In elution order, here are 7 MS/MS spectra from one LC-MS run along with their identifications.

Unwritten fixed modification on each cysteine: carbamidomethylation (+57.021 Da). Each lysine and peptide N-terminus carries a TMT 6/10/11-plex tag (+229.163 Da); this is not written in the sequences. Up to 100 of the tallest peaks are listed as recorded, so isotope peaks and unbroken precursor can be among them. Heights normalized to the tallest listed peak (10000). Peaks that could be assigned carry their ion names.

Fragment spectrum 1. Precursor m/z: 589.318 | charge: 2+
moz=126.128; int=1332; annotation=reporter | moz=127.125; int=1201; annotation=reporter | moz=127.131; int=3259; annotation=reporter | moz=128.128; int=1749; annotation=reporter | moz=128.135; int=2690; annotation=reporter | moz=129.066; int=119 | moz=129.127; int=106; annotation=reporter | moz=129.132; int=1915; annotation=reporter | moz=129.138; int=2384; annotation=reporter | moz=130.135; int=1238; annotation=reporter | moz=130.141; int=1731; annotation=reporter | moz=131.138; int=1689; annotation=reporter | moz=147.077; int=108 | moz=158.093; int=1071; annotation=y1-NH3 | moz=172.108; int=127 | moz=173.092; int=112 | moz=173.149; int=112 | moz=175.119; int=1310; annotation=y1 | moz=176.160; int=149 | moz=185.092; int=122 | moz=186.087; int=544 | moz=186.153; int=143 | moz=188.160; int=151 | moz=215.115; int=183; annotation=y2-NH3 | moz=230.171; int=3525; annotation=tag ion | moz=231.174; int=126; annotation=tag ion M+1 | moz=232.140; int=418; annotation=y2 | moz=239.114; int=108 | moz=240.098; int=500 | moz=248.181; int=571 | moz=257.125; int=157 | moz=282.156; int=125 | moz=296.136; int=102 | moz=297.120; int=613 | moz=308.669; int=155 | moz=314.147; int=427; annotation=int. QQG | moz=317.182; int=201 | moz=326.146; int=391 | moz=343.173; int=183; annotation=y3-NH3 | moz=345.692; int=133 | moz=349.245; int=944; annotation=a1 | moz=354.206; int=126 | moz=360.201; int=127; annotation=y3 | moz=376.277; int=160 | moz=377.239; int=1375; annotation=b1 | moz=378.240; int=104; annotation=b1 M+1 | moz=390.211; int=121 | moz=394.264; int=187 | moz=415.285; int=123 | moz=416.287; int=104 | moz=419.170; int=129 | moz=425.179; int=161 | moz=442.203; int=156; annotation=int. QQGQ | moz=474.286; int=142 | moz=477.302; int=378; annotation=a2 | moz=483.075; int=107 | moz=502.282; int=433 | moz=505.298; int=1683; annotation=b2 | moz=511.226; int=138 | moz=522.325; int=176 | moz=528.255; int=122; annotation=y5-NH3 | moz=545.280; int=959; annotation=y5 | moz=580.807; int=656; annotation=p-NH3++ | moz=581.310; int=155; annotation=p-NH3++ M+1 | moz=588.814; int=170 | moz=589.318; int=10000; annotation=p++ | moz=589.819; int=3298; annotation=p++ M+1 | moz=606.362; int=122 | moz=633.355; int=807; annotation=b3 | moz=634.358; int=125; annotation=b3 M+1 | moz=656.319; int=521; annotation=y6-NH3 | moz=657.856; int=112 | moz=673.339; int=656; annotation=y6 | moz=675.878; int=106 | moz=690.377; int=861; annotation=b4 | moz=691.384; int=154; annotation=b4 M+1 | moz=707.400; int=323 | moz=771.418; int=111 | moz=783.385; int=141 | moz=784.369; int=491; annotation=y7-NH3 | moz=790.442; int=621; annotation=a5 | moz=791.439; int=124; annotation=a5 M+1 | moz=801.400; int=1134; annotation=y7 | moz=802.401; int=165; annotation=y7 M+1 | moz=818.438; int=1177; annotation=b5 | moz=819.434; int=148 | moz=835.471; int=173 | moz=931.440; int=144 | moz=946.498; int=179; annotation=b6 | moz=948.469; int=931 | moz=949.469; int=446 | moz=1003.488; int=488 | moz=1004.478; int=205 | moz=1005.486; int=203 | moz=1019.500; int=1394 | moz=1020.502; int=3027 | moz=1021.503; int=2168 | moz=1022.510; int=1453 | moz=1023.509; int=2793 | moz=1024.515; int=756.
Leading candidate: FQQGQQGR [99%]

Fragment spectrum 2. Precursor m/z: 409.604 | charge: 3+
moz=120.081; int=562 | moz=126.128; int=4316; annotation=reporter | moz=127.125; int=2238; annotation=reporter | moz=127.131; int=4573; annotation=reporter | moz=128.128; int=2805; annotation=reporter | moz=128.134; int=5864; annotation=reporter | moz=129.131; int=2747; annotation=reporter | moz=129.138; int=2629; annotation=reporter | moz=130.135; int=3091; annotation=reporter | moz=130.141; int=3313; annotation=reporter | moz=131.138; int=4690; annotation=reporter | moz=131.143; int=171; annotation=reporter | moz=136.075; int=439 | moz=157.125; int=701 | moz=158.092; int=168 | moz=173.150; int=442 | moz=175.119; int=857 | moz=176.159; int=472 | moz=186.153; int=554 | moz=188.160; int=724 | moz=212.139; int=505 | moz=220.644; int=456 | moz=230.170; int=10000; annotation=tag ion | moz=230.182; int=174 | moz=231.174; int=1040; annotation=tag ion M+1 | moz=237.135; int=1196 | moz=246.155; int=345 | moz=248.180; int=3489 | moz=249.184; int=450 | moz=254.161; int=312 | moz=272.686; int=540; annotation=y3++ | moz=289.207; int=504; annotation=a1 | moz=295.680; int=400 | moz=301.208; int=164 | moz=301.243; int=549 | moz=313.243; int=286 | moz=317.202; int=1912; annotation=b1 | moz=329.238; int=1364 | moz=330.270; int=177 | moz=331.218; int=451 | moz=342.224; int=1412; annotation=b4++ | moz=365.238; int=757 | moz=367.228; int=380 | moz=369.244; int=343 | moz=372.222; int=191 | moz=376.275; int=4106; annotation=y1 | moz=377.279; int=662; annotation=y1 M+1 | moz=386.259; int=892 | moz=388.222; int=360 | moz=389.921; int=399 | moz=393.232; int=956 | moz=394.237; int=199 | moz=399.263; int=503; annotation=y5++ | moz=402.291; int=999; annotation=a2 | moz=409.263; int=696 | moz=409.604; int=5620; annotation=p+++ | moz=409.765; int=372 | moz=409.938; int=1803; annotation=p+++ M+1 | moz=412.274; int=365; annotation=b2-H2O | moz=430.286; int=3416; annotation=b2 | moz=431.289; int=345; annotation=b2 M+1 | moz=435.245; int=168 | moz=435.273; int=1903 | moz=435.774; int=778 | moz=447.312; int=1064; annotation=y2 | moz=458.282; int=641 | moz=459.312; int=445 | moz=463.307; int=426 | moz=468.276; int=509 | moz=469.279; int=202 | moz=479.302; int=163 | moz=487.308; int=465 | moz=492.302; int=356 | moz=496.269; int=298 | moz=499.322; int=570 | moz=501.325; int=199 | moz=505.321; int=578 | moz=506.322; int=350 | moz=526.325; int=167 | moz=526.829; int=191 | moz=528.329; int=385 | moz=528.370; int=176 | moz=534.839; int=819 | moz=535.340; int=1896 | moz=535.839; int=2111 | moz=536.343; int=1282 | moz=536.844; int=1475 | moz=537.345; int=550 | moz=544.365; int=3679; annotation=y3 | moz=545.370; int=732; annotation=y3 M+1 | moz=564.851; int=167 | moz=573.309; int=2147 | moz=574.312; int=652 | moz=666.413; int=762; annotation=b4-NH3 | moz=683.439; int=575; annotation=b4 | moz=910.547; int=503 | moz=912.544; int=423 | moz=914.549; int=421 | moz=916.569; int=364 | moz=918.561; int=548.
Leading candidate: SLPRPAK [95%]

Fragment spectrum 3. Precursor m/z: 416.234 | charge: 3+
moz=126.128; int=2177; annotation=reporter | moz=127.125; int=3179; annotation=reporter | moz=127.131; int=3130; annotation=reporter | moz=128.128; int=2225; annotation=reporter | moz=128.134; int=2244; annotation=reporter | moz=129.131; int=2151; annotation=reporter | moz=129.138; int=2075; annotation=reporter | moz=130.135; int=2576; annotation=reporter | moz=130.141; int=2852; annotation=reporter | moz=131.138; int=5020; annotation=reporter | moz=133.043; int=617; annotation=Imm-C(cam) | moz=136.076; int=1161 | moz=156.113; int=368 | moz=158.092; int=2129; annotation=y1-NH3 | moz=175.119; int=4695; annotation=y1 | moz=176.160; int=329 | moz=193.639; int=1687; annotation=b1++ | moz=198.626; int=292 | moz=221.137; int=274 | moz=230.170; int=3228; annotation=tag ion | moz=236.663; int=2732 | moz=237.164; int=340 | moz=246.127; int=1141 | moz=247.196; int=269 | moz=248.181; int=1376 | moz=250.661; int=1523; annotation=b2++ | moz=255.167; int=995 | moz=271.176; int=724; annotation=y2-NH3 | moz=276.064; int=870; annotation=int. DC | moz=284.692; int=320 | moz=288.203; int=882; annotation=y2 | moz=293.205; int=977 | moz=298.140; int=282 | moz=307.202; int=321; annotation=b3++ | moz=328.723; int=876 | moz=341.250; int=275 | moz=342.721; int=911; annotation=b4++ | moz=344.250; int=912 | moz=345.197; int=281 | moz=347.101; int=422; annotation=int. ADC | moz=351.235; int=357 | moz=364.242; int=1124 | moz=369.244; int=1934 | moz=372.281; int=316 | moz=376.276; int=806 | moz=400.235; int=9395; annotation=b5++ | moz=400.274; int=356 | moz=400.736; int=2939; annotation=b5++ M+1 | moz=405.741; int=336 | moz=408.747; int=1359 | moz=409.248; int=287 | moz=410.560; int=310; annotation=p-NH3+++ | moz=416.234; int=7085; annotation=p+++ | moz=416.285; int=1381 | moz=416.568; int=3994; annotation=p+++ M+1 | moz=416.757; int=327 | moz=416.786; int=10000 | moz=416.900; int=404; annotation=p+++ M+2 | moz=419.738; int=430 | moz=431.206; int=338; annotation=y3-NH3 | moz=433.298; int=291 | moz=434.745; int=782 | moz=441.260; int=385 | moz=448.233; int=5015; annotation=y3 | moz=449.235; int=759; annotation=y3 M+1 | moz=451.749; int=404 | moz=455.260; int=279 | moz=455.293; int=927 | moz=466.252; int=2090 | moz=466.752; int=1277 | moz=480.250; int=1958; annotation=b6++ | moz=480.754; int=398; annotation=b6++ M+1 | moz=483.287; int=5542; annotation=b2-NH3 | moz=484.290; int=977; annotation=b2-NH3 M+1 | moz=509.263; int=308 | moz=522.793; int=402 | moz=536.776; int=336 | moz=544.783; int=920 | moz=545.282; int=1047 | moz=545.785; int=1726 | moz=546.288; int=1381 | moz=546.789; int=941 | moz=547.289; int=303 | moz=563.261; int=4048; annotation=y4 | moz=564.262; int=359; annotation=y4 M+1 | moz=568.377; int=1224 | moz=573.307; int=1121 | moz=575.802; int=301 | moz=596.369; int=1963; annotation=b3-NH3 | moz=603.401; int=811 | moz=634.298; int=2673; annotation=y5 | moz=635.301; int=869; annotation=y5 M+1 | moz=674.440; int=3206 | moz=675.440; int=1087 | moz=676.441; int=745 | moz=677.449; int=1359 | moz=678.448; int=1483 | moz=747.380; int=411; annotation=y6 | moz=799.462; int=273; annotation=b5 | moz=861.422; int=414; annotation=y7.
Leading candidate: RNLADCLR [99%]

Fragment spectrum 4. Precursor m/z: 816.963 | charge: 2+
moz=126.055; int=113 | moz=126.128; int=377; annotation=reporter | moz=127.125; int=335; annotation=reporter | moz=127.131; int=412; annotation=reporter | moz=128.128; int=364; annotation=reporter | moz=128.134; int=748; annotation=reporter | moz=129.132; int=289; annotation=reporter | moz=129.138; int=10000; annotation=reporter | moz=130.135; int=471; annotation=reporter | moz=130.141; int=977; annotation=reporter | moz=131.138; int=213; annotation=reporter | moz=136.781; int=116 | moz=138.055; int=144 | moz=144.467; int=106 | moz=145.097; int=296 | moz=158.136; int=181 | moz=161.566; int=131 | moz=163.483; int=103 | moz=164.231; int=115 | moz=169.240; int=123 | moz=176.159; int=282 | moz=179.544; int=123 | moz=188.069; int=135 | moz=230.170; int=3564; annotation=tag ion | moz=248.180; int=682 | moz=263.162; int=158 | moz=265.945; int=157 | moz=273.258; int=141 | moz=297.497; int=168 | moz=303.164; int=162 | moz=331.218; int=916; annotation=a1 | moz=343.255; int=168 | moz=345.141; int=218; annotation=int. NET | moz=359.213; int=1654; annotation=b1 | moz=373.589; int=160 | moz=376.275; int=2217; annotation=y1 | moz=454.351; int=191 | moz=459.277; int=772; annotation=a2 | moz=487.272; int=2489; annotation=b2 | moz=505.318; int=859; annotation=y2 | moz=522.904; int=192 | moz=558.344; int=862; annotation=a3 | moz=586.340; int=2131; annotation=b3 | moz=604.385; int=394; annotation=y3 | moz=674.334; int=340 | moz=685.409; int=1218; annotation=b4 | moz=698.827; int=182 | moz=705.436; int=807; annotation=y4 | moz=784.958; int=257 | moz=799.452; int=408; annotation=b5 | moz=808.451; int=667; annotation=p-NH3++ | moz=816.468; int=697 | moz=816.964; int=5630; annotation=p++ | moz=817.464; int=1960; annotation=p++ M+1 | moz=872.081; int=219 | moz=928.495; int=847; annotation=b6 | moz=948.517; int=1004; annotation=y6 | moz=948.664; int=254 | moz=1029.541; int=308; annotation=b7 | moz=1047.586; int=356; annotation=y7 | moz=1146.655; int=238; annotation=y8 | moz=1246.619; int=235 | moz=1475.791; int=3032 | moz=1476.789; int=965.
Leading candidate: EQVVNETVEK [99%]

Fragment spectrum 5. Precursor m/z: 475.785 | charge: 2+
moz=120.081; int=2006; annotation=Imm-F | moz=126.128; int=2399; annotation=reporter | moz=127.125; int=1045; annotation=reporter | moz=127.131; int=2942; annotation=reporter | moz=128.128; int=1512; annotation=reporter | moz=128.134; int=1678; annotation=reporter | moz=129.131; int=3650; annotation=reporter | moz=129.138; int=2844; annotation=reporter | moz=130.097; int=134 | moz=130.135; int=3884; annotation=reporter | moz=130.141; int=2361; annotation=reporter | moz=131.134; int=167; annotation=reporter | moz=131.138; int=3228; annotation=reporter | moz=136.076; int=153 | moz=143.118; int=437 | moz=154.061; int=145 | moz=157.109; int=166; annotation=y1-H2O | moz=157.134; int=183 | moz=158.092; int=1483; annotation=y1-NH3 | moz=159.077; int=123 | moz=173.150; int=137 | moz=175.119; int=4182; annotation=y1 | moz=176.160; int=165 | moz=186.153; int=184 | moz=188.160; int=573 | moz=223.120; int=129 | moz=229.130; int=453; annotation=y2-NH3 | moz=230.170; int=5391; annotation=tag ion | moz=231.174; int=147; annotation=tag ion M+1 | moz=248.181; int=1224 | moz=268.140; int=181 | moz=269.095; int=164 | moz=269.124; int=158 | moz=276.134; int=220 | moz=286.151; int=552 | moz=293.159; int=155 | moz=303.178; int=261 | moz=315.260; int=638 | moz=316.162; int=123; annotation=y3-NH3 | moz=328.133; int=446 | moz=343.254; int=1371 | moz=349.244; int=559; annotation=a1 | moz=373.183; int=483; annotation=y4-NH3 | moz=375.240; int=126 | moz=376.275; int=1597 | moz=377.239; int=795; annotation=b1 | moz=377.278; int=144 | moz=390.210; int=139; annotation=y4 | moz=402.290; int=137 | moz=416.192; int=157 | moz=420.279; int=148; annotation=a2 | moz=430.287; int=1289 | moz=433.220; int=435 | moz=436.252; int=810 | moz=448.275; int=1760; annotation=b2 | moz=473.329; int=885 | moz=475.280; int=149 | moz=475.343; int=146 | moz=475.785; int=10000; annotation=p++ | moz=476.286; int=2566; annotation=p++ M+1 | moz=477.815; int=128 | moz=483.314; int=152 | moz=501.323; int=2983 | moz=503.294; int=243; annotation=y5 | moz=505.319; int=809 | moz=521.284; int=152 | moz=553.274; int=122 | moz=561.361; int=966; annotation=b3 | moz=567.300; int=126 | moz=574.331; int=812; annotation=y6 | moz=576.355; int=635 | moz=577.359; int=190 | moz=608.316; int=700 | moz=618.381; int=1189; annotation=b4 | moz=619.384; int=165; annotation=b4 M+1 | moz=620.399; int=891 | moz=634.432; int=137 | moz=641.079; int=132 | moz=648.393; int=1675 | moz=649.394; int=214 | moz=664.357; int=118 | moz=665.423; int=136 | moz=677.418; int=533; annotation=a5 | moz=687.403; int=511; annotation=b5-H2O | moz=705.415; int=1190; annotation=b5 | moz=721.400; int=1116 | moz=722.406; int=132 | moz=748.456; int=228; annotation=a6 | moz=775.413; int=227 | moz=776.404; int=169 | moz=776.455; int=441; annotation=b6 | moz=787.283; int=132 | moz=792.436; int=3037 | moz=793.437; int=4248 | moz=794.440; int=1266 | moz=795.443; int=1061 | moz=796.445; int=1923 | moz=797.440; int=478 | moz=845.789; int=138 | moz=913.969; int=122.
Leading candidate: FAIGSAR [99%]

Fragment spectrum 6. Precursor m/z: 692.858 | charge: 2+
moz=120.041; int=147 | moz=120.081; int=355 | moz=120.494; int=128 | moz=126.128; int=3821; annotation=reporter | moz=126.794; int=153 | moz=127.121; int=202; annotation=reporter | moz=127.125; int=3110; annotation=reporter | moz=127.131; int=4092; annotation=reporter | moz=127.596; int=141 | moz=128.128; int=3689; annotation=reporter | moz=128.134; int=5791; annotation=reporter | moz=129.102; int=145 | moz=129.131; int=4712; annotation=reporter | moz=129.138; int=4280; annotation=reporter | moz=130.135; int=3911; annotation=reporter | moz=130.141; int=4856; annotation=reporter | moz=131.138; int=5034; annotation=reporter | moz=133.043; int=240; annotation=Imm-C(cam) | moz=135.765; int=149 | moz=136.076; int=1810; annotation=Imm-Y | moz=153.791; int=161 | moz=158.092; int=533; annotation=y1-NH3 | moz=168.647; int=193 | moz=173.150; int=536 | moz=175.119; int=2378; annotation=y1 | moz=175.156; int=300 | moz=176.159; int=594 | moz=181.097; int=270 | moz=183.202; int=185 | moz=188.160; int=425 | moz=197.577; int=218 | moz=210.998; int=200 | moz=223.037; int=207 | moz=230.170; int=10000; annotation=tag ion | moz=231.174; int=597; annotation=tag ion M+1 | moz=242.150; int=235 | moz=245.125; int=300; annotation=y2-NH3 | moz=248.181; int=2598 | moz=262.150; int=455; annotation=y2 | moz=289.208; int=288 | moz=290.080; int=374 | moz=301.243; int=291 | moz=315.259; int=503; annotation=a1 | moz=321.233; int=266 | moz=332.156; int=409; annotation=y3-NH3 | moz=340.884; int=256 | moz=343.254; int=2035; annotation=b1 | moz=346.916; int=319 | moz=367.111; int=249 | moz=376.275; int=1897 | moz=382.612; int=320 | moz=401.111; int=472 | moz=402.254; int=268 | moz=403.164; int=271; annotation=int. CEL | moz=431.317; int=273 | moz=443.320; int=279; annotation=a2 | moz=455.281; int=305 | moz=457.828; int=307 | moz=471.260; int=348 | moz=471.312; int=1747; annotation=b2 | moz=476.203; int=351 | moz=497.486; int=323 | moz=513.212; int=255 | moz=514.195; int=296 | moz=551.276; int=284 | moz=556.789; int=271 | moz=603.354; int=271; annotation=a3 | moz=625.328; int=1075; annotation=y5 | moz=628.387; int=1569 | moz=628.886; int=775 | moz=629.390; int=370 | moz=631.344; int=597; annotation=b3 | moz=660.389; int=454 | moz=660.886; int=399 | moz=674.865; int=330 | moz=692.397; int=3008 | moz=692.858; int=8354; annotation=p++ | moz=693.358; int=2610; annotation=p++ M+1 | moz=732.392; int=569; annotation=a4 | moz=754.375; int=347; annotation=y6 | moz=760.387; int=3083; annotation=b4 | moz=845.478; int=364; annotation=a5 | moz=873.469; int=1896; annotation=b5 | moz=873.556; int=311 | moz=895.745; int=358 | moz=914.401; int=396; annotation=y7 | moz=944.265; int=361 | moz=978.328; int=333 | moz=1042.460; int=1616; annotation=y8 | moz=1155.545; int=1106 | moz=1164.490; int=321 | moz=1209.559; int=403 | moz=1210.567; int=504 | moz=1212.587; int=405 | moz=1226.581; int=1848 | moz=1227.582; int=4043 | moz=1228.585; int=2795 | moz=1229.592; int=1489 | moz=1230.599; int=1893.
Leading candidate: LQCELYSSR [99%]

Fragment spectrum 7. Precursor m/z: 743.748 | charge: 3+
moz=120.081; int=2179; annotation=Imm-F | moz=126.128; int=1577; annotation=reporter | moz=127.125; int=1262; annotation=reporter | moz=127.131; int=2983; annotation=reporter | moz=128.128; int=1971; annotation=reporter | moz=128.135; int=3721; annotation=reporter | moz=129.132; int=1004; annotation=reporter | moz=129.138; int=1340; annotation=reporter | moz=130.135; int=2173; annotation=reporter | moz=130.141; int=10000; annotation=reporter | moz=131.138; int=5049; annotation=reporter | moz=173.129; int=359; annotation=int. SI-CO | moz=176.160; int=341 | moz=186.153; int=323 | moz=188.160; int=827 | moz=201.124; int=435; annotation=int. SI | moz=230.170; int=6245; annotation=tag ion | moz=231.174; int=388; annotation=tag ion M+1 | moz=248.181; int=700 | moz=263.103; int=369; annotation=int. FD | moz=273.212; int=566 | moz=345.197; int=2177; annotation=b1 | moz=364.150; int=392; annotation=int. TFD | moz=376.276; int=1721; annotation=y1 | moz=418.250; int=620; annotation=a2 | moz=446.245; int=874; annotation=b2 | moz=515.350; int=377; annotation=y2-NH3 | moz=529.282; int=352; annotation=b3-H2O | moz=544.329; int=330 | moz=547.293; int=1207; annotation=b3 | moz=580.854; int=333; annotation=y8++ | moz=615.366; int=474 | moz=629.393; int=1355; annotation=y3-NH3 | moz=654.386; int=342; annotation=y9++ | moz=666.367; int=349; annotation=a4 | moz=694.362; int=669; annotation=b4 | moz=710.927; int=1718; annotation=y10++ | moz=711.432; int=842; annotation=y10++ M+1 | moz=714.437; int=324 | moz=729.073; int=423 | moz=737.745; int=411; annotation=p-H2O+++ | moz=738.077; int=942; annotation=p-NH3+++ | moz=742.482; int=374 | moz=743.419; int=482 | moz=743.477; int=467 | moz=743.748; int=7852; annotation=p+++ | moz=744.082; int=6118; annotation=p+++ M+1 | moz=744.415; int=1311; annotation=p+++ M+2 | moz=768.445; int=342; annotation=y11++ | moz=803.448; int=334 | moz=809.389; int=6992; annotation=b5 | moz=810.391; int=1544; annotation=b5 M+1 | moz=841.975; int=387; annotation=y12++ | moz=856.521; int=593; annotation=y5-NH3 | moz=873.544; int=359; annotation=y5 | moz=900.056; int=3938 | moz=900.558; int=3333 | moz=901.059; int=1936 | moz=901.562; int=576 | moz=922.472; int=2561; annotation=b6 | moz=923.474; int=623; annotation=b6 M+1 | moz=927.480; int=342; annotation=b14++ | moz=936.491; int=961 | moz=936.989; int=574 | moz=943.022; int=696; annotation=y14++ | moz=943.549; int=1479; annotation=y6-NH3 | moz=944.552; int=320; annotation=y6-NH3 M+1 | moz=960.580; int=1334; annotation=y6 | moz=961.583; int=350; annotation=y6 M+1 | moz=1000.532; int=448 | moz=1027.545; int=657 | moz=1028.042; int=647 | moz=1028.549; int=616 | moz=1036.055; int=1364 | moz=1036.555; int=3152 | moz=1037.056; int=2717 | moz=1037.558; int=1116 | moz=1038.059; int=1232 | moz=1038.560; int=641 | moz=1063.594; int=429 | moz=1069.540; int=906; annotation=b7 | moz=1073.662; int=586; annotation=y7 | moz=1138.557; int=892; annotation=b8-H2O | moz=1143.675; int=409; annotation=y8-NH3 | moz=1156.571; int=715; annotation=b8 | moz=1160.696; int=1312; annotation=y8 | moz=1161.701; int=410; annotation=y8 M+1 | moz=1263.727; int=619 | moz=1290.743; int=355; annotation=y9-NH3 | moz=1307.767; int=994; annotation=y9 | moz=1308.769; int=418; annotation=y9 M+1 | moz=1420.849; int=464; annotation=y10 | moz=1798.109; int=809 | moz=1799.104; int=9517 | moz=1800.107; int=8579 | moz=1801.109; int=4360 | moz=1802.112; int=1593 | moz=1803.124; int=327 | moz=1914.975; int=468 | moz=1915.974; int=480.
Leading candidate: DTTFDLFSISNINRK [99%]

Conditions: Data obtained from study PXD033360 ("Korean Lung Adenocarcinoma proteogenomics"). Biological source: Homo sapiens. Sample conditions: material: lung tissue; clinical group: never-smoker lung adenocarcinoma without EGFR or ALK alteration; extract: tryptic peptides, high-pH reversed-phase fraction, global proteome; fraction: 17. Digest: trypsin. Data were collected with HCD fragmentation on Q Exactive.